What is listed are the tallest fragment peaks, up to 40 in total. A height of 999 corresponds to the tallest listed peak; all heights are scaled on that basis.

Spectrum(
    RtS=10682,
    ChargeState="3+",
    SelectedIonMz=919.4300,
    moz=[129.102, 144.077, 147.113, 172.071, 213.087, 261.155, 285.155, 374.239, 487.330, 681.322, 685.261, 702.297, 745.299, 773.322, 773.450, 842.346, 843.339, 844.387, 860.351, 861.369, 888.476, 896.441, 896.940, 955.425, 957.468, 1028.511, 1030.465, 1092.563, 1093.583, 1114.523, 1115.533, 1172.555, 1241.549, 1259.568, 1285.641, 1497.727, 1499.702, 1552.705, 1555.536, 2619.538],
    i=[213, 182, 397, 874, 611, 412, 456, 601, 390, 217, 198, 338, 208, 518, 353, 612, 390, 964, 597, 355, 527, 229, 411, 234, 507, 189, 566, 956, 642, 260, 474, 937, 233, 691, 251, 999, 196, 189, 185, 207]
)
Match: (carb)-YHGDSVASLGTQPDLGSALYQENYK (prob. 99%)
PTMs: carbamylation on the N-terminus | Elemental formula: C120H178N32O43 | Precursor mass error: -1.6 ppm | Matched intensity: 52% | Organism: Homo sapiens | Stretches of unproven order: Y1-A7, L9-G10, T11-Q12, P13-D14, Q21-Y24
Annotated peaks: y1-H2O (129.10) | y1 (147.11) | PD internal (213.09) | y5 (681.32) | b7 (773.32) | b8-H2O (842.35) | y6 (844.39) | b8 (860.35) | b9-H2O (955.43) | y7 (957.47) | y8 (1028.51) | b10 (1030.47) | y9 (1115.53) | y10 (1172.56) | b12-H2O (1241.55) | b12 (1259.57) | y11 (1285.64) | y13 (1497.73)

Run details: The specimen is from Homo sapiens. Sample details: strain: HEK293T; material: cells; method: Q Exactive, data-dependent MS/MS. Frag. method: HCD.